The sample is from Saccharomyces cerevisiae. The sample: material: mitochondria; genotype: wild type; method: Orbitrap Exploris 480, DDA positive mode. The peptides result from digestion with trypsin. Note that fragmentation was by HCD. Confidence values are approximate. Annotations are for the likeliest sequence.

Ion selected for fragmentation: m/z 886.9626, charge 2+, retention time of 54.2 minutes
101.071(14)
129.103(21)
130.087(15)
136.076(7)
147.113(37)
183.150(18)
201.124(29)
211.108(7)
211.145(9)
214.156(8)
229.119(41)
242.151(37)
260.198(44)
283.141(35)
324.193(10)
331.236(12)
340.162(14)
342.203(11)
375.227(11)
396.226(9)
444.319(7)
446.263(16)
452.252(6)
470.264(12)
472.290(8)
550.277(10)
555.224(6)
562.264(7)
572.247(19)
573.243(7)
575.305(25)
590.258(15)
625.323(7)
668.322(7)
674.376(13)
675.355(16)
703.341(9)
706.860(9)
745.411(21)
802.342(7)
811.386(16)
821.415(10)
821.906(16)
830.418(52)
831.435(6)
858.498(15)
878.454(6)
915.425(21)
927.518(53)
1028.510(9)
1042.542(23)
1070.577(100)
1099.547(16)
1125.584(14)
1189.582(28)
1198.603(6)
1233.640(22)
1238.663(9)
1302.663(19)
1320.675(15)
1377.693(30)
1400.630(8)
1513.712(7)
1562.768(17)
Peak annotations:
| m/z | ion |
|---|---|
| 147.113 | y1 |
| 260.198 | y2 |
| 375.227 | y3 |
| 446.263 | y4 |
| 575.305 | y5 |
| 674.376 | y6 |
| 745.411 | y7 |
| 858.498 | y8 |
| 1070.577 | y10 |
| 1233.640 | y11 |
| 1320.675 | y12 |
| 1377.693 | y13 |
| 1562.768 | y15 |
| 830.418 | y16 2+ |
| 211.145 | b2 |
| 396.226 | b4 |
| 703.341 | b7 |
| 915.425 | b9 |
| 1028.510 | b10 |
| 1099.547 | b11 |
| 1513.712 | b15 |
| 129.103 | y1-H2O |
| 130.087 | y1-NH3 |
| 1302.663 | y12-H2O |
| 821.415 | y16-H2O 2+ |
| 821.906 | y16-NH3 2+ |
| 183.150 | a2 |
| 878.454 | precursor-NH3 2+ |
| 201.124 | int DI-CO |
| 229.119 | int DI |
| 283.141 | int PGQ |
| 340.162 | int PGQG |
| 590.258 | int PGQGSY |
| 625.323 | int PDIAVE |
| 101.071 | imm Q |
| 136.076 | imm Y |
Sequences that fit: {"IPGQGSYPDIAVEADLK": "99%"}
PTMs: none
Chemical formula: C79H125N19O27
Monoisotopic mass: 1771.8992 Da
Explained intensity: 67%
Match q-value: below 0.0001
Protein: DnaJ homolog 1, mitochondrial (MDJ1, P35191)
Protein positions: 317-333
Species: Saccharomyces cerevisiae
Precursor neutral mass: 1771.911 Da
Residues the ladder does not order: G3-Q4, P8-D9